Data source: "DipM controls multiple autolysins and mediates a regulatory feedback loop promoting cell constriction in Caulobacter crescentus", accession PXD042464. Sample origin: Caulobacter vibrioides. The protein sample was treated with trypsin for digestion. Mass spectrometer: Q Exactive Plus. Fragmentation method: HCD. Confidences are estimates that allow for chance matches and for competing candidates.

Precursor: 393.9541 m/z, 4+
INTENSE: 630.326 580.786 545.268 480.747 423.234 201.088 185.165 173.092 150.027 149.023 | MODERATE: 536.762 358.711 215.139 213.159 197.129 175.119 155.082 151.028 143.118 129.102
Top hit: AEIVAEDEKEAGRR
Assignment confidence: 0.99
Competing matches: -
Chemical formula: C64H109N21O25 | Monoisotopic mass: 1571.7903 Da | Intensity explained: 77% | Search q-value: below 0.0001 | Order not shown by the fragments: A1-E2, K9-R13
Peaks accounted for: a2 at 173.092; y1 at 175.119; int. IV-28 at 185.165; b2 at 201.088; int. IV at 213.159; y6^2 at 358.711; y7^2 at 423.234; y8^2 at 480.747; y9^2 at 545.268; y10^2 at 580.786; y11^2 at 630.326